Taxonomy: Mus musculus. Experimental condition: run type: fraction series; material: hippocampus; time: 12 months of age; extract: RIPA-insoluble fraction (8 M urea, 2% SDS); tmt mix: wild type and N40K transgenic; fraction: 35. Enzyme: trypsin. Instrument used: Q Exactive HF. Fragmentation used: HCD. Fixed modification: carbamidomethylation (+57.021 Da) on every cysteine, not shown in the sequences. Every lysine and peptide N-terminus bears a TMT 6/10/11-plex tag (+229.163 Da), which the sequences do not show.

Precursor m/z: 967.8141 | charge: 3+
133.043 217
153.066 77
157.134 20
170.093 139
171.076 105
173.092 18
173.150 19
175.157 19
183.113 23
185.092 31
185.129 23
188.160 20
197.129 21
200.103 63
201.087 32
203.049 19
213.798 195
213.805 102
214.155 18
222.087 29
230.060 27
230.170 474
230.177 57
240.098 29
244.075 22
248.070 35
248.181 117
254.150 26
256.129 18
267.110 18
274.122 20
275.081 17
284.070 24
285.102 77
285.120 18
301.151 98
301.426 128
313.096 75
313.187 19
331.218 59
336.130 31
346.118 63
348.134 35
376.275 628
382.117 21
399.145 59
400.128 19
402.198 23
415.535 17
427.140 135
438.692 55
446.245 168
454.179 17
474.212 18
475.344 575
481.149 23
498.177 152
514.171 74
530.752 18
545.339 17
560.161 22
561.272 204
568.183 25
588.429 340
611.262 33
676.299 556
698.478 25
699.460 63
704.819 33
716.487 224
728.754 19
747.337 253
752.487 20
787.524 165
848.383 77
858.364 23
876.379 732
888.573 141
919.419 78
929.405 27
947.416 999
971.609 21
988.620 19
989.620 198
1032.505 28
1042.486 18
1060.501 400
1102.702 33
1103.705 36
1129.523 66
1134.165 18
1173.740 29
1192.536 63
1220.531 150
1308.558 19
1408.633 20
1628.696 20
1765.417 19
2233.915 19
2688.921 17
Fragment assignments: 376.275 y1; 475.344 y2; 588.429 y3; 716.487 y4; 787.524 y5; 888.573 y6; 989.620 y7; 1102.702 y8; 1173.740 y9; 331.218 b1; 446.245 b2; 561.272 b3; 676.299 b4; 747.337 b5; 876.379 b6; 947.416 b7; 1060.501 b8; 1220.531 b9; 698.478 y4-H2O; 699.460 y4-NH3; 971.609 y7-H2O; 858.364 b6-H2O; 929.405 b7-H2O; 1042.486 b8-H2O; 848.383 a6; 919.419 a7; 1032.505 a8; 1192.536 a9; 157.134 int AI-CO; 173.092 int TA; 185.129 int AI; 200.103 int AQ; 201.087 int AE; 230.060 int CS-H2O; 248.070 int CS; 274.122 int IC; 275.081 int CN; 301.151 int TAQ; 313.187 int AQI; 346.118 int CNA; 402.198 int TTAQ; 133.043 immonium C(cam); 230.170 intact tag; 1103.705 y8 13C
Possible identities:
* TDDDAEAICSM[+15.9949]CNALTTAQIVK (confidence 90%)
Mods: oxidation on M11
Monoisotopic mass: 2900.3971 Da
Share of listed intensity explained: 75%
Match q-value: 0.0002
Protein: Unconventional myosin-Va (Myo5a, Q99104)
Location: 1758-1779
Species: Mus musculus
Precursor neutral mass: 2900.420 Da
Stretches of unproven order: S10-N13